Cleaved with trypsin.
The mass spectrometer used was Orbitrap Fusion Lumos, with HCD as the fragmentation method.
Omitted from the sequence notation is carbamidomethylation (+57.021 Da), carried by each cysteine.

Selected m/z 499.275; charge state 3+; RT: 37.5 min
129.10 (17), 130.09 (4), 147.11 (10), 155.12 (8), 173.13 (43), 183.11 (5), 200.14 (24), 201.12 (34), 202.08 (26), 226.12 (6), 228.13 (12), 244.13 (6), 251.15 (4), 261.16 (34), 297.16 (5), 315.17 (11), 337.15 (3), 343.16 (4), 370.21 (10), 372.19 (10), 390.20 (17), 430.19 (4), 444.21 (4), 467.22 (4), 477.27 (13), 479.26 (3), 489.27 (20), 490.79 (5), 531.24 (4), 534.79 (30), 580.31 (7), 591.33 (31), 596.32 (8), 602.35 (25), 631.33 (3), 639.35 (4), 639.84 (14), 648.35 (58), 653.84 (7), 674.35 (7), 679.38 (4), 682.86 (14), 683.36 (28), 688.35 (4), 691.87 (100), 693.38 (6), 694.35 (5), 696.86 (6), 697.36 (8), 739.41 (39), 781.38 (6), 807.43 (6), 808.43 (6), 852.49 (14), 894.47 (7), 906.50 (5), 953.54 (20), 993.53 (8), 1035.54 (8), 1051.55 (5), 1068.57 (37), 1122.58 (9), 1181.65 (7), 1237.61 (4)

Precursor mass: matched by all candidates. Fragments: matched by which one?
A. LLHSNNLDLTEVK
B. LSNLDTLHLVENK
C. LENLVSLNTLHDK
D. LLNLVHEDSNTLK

Answer: B (LSNLDTLHLVENK).

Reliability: high
Ions assigned:
- 691.87: y12(2+)
- 648.35: y11(2+)
- 173.13: a2
- 739.41: y6
- 1068.57: y9
- 261.16: y2
- 201.12: b2
- 591.33: y10(2+)
- 534.79: y9(2+)
- 683.36: y12-NH3(2+)
- 202.08: int. SN
- 602.35: y5
- 200.14: int. NL-CO
- 489.27: y4
- 953.54: y8
- 129.10: y1-H2O
- 390.20: y3
- 639.84: y11-NH3(2+)
- 682.86: y12-H2O(2+)
- 852.49: y7
- 477.27: y8(2+)
- 228.13: int. NL
- 315.17: b3
- 370.21: y6(2+)
- 147.11: y1
- 372.19: y3-H2O
- 894.47: b8
- 1181.65: y10
- 244.13: y2-NH3
- 1051.55: y9-NH3
- 183.11: b2-H2O
- 297.16: b3-H2O
- 639.35: y11-H2O(2+)
- 467.22: int. DTLH
- 343.16: int. NLD
- 444.21: int. NLDT
- 430.19: int. SNLD
- 130.09: y1-NH3
- 251.15: int. LH
- 479.26: int. HLVE